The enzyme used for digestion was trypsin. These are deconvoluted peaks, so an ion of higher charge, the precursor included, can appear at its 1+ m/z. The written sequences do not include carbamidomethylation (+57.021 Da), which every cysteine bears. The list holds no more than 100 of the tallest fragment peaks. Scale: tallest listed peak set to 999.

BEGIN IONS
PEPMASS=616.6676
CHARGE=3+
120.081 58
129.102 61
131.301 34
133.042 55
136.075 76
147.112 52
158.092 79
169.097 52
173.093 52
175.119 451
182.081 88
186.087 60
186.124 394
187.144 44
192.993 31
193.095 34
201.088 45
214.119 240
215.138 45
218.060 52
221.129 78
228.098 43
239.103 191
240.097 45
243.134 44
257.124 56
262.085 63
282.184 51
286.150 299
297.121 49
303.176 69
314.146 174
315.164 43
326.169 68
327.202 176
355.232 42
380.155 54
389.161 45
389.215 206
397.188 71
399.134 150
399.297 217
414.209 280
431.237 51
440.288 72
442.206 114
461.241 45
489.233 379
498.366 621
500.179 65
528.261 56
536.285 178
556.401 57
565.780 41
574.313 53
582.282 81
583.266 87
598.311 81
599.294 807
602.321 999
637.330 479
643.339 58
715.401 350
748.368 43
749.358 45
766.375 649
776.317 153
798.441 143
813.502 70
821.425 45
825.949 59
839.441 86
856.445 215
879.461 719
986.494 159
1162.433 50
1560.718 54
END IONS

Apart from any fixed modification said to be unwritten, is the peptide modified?
Modifications to report: none.

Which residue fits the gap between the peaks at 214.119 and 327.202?
They sit 113.083 apart, and that matches leucine or isoleucine (L/I) (residue mass 113.084).

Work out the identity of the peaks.
y1 (147.112); y4 (389.215); y5 (536.285); y6 (637.330); y7 (766.375); y8 (879.461); b2 (214.119); b3 (327.202); b4 (440.288); b8 (856.445); y1-H2O (129.102); y3-NH3 (315.164); y7-H2O (748.368); y7-NH3 (749.358); b8-NH3 (839.441); a2 (186.124); internal LIQ (355.232); immonium F (120.081)

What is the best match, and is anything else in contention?
NVLIQSNSILETFGNAK, near certain

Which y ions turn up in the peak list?
y1, y4, y5, y6, y7 and y8.

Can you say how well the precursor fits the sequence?
The calculated value is m/z 616.6669, and the resulting error is +1.1 ppm.

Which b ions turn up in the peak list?
b2, b3, b4 and b8.

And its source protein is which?
Unconventional myosin ID (LOC118269231, A0A9R0D4S8, Spodoptera frugiperda), residues 134 to 150 (not unique: other genes encoding it, 3).